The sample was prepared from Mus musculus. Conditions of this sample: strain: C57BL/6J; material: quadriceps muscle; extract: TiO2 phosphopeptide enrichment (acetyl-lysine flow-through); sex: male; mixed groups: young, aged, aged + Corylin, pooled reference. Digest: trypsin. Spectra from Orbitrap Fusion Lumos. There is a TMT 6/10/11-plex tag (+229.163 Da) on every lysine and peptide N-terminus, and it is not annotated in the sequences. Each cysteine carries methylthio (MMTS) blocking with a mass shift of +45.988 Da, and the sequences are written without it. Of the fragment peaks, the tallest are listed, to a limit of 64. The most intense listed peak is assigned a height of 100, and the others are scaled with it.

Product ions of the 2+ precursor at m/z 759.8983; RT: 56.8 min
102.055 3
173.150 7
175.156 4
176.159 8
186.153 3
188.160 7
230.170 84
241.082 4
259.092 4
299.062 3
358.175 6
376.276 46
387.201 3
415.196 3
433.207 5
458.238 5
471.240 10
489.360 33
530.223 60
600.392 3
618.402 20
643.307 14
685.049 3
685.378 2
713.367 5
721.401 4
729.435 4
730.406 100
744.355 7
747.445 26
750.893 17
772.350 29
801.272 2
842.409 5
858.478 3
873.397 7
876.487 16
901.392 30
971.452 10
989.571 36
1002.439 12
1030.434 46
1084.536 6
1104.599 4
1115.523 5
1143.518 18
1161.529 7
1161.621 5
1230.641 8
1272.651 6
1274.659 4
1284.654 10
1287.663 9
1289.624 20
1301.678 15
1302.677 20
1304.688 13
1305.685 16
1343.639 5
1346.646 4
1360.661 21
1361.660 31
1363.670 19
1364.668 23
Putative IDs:
- GY(ph)LEEELK [0.65]
- GY(ph)LEELEK [0.10]
- something unlisted [0.25]
These differ by one swap of neighbours.
Observed mass: 1517.782 Da
Labelled peaks, assuming the first: [(376.28, "y1"), (489.36, "y2"), (618.40, "y3"), (747.45, "y4"), (876.49, "y5"), (989.57, "y6"), (530.22, "b2"), (643.31, "b3"), (772.35, "b4"), (901.39, "b5"), (1030.43, "b6"), (1143.52, "b7"), (600.39, "y3-18"), (729.44, "y4-18"), (858.48, "y5-18"), (744.36, "a4"), (873.40, "a5"), (1002.44, "a6"), (1115.52, "a7"), (750.89, "precursor-18^2"), (241.08, "int(EE-18)"), (259.09, "int(EE)"), (102.06, "E immonium"), (230.17, "intact tag")]